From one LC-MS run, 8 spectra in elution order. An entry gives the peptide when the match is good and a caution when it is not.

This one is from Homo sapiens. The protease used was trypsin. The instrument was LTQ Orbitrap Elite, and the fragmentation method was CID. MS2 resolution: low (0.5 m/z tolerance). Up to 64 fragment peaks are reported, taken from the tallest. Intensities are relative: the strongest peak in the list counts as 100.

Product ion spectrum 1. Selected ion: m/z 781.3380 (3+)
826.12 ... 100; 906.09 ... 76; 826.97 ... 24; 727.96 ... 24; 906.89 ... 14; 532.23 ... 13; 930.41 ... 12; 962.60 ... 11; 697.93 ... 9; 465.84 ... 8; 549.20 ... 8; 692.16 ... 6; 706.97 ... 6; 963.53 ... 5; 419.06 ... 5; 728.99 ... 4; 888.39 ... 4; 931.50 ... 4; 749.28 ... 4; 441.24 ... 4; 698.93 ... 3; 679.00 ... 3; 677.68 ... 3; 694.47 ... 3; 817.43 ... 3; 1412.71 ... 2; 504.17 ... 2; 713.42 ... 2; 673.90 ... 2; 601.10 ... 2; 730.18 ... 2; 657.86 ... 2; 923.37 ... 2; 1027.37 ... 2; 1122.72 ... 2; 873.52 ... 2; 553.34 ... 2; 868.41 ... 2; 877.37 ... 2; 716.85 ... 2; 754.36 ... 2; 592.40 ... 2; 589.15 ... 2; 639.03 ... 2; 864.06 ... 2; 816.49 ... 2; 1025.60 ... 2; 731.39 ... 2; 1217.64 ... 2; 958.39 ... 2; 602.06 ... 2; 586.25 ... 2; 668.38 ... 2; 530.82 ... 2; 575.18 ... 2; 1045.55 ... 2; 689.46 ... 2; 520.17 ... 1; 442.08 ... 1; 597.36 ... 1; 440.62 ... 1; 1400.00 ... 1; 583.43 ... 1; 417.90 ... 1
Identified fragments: y4 = 553.34, y13++ = 727.96, y15++ = 826.12, y16++ = 906.09, y17++ = 962.60, b3 = 419.06, b4 = 532.23, b5 = 692.16, b7 = 888.39, y7-H2O = 923.37, a4 = 504.17
Peptide candidates: {"C(pyrocam)DC(cam)IC(cam)PVGSQGLAC(cam)EVSYRK": "weak, 40%", "another sequence or form": "weak, 60%"}
Measured neutral mass: 2340.992 Da

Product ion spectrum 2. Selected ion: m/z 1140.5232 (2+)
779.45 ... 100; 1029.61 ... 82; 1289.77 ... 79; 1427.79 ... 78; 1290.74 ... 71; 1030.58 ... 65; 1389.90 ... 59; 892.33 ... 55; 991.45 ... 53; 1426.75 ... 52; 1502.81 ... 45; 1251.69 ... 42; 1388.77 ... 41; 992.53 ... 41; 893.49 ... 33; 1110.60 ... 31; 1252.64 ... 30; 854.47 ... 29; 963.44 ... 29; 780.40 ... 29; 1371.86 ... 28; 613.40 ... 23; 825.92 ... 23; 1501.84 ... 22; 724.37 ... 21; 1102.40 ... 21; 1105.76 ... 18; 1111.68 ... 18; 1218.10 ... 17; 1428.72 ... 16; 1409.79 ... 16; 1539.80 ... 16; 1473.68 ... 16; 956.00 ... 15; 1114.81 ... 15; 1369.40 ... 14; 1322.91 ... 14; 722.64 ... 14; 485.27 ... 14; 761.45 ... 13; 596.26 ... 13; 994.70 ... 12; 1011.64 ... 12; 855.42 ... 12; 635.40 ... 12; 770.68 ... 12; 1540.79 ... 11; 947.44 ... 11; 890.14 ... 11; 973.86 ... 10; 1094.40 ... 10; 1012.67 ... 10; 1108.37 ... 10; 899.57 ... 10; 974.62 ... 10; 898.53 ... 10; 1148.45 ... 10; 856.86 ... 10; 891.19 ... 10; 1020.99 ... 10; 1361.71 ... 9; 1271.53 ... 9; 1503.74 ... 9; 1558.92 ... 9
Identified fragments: y5 = 635.40, y7 = 779.45, y8 = 892.33, y9 = 1029.61, y11 = 1289.77, y12 = 1426.75, y13 = 1539.80, y13++ = 770.68, y15++ = 898.53, b4 = 485.27, b5 = 613.40, b7 = 854.47, b8 = 991.45, b10 = 1251.69, b11 = 1388.77, b12 = 1501.84, b13 = 1558.92, b5-NH3 = 596.26, b6-NH3 = 724.37, a8 = 963.44, y7-H2O or y13-H2O++ = 761.45, y7 isotope = 780.40, b7 isotope = 855.42, y8 isotope = 893.49, b8 isotope = 992.53, y9 isotope = 1030.58, b10 isotope = 1252.64, y11 isotope = 1290.74
Peptide candidates: {"C(cam)LNN(-nh3)QQLHFLHIGSC(cam)QDGR": "very weak, 35%", "C(cam)LN(-nh3)NQQLHFLHIGSC(cam)QDGR": "very weak, 25%", "C(cam)LNNQ(-nh3)QLHFLHIGSC(cam)QDGR": "very weak, 10%", "C(cam)LNNQQ(-nh3)LHFLHIGSC(cam)QDGR": "very weak, 5%", "another sequence or form": "very weak, 25%"}
Measured neutral mass: 2279.032 Da

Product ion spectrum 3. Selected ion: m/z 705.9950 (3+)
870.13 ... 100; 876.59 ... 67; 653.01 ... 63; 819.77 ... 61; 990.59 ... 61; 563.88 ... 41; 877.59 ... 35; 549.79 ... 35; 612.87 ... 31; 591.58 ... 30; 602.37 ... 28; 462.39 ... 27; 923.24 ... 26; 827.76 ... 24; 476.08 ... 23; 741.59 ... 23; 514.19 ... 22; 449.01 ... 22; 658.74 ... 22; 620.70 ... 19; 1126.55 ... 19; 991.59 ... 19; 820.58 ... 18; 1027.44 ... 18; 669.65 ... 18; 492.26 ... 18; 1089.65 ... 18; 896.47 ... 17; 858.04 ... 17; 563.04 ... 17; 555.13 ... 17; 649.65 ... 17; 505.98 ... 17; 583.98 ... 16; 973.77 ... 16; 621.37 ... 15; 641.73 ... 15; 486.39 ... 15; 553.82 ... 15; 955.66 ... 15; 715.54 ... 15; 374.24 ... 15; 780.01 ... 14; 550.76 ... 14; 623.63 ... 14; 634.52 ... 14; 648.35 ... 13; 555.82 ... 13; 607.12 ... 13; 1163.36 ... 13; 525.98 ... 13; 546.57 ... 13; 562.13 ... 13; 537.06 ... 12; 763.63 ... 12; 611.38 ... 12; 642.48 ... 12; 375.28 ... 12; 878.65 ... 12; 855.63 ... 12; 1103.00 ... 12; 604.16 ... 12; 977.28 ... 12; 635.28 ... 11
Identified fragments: y3 = 375.28, y4 = 462.39, y8 = 876.59, y9 = 990.59, y10 = 1089.65, b7 = 896.47, b7++ = 449.01, b8 = 1027.44, b9 = 1126.55, b9++ = 563.88, b11++ = 649.65, y8 isotope = 877.59, y9 isotope = 991.59
Peptide candidates: {"(fo)-DDKHEQDMVNGIMLSVEK": "very weak, 25%", "DDK(fo)HEQDMVNGIMLSVEK": "very weak, 15%", "another sequence or form": "weak, 60%"}
Measured neutral mass: 2114.963 Da

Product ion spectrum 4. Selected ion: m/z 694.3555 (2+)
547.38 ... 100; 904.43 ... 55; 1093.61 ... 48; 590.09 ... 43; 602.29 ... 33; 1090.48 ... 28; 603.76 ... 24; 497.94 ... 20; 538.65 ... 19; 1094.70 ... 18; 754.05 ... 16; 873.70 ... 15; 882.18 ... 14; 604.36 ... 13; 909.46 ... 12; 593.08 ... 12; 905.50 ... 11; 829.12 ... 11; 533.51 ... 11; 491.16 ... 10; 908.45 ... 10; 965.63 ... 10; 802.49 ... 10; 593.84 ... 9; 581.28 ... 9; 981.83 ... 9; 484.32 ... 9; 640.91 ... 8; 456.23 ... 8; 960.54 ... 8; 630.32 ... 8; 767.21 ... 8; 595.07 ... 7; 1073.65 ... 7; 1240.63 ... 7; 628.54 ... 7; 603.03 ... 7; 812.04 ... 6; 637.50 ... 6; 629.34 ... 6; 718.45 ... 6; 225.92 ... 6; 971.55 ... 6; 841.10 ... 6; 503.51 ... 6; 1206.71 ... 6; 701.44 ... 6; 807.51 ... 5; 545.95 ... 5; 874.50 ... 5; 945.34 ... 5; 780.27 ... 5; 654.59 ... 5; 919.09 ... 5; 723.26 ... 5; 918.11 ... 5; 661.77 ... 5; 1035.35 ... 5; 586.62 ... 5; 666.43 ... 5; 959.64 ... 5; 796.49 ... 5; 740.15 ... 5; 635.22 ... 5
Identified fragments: y5 = 581.28, y6 = 718.45, y8 = 904.43, y9 = 1090.48, y9++ = 545.95, y10++ = 602.29, b4 = 484.32, b7 = 807.51, b8 = 908.45, b9 = 965.63, b10 = 1093.61, b10++ = 547.38, b11 = 1206.71, a4 = 456.23, y8 isotope = 905.50, b10 isotope = 1094.70
Peptide candidates: {"LALWGEHTGQLY": "very strong, 99%"}
PTMs: none
Mass error: +2.3 ppm
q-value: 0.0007
Protein: Apolipoprotein B-100 (APOB, P04114)
Measured neutral mass: 1386.696 Da

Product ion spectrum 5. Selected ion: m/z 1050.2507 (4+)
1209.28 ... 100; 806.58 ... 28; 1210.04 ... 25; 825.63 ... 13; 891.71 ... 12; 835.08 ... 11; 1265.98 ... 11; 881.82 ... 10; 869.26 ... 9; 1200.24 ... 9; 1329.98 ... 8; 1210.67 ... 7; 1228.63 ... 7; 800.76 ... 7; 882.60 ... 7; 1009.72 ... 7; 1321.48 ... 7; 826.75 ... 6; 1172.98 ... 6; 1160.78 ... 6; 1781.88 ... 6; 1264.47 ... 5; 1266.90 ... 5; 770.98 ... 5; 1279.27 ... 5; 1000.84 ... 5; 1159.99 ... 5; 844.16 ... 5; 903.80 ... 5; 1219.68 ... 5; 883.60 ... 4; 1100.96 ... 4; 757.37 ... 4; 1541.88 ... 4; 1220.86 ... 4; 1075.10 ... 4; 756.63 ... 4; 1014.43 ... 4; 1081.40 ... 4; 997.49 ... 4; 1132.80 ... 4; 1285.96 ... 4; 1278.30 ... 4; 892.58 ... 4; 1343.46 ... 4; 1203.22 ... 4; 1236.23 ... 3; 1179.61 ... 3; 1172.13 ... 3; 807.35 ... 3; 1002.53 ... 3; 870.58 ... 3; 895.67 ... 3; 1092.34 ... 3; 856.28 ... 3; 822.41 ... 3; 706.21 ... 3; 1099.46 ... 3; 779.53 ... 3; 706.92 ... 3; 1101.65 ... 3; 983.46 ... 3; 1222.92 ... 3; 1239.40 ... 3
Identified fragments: y15++ = 881.82, y21++ = 1160.78, y22++ = 1209.28, y22+++ = 806.58, y23++ = 1265.98, y24++ = 1329.98, b16++ = 835.08, b17 = 1781.88, b17++ = 891.71, y6-NH3 = 757.37, y22-H2O++ = 1200.24
Peptide candidates: {"TPFVTHPGYDTGN(-nh3)GIQLPGTSGQQPSVGQQMIFEEHGFR": "very weak, 20%", "TPFVTHPGYDTGNGIQ(-nh3)LPGTSGQQPSVGQQMIFEEHGFR": "very weak, 10%", "another sequence or form": "moderate, 70%"}
Measured neutral mass: 4196.974 Da

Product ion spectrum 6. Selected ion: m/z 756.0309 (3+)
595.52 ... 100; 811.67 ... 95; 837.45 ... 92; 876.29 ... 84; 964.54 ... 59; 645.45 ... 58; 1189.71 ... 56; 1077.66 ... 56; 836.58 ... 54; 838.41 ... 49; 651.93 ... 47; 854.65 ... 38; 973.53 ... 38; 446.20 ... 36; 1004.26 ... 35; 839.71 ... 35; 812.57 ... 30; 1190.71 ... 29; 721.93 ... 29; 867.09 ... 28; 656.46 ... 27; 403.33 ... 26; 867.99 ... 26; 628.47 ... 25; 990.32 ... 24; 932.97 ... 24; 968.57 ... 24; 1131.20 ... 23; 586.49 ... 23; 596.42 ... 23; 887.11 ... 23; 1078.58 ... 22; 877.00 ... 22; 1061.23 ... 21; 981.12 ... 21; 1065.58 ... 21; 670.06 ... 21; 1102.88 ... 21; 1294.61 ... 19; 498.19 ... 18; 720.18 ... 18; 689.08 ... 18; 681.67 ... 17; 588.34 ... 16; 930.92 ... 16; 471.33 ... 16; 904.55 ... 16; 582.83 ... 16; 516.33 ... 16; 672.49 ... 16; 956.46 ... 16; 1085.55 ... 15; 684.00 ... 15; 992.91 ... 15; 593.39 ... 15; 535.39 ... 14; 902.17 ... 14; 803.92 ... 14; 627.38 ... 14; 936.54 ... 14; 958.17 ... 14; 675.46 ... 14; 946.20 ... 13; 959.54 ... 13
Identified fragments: y8 = 973.53, y10 = 1189.71, y11++ = 651.93, y14++ = 811.67, y15++ = 876.29, y17++ = 990.32, b4 = 403.33, b5 = 516.33, b6 = 645.45, b9 = 964.54, b10 = 1077.66, b11++ = 582.83, b15++ = 836.58, b16++ = 887.11, b17++ = 968.57, b18++ = 1004.26, b6-H2O = 627.38, b17-H2O++ = 959.54, a9 = 936.54, y5 or y10++ = 595.52, b10 isotope = 1078.58, y10 isotope = 1190.71
Peptide candidates: {"SSIDIEN(deam)GFISESQYTYALK": "strong, 85%", "another sequence or form": "very weak, 15%"}
PTMs: deamidation on N7
Mass error: +0.9 ppm
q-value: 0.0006
Protein: Complement factor H (CFH, P08603)
Measured neutral mass: 2265.071 Da

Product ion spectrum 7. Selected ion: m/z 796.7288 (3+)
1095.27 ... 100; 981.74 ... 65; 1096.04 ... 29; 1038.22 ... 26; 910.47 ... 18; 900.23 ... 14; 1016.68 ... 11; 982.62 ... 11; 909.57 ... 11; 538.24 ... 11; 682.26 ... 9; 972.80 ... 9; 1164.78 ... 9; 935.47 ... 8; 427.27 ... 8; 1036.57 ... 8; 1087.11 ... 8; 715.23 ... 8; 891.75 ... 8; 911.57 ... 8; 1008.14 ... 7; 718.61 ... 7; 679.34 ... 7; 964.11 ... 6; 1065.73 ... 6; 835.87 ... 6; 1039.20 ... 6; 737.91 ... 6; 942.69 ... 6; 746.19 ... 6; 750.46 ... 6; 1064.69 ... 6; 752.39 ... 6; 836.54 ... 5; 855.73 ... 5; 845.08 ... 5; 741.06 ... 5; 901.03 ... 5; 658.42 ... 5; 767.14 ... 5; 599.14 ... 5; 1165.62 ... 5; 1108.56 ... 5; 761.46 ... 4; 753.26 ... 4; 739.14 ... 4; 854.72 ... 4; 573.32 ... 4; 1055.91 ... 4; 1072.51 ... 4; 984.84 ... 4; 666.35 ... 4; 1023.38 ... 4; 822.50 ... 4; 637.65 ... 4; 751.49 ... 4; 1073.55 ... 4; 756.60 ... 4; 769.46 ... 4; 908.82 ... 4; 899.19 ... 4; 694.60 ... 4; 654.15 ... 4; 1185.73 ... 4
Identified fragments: none made
Peptide candidates: no confident match
Measured neutral mass: 2387.165 Da

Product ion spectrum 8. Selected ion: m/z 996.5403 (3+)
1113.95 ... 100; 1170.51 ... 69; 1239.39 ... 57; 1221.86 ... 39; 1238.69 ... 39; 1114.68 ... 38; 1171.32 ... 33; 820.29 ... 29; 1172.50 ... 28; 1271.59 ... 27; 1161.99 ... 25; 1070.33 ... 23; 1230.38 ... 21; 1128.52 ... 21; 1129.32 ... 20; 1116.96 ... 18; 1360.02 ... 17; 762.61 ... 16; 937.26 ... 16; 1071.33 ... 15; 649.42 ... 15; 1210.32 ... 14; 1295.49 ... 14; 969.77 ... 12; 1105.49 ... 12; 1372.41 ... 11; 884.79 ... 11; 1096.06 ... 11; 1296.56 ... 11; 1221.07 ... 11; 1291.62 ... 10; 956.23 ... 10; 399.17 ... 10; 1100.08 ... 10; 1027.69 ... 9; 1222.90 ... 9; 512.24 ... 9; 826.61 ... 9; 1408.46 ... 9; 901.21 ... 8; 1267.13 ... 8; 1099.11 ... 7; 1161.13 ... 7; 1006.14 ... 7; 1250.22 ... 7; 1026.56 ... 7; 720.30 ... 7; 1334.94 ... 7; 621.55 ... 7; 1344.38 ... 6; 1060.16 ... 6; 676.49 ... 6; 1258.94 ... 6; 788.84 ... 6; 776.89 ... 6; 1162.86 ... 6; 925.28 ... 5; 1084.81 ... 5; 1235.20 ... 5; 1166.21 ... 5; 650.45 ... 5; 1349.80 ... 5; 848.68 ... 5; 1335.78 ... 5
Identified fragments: y11++ = 676.49, y15++ = 884.79, y17++ = 969.77, y18++ = 1026.56, y19++ = 1070.33, y20++ = 1113.95, y21++ = 1170.51, y23++ = 1295.49, y24++ = 1360.02, b3 = 399.17, b4 = 512.24, b5 = 649.42, b6 = 762.61, b12 = 1349.80, y21-H2O++ = 1161.13, y14++ or y22-H2O+++ = 820.29, b5 isotope = 650.45
Peptide candidates: {"(fo)-LQELHLSSNGLESLSPEFLRPVPQLR": "strong, 85%", "another sequence or form": "very weak, 15%"}
PTMs: formylation on the N-terminus
Mass error: +3.8 ppm
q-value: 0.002
Protein: Leucine-rich alpha-2-glycoprotein (LRG1, P02750)
Measured neutral mass: 2986.599 Da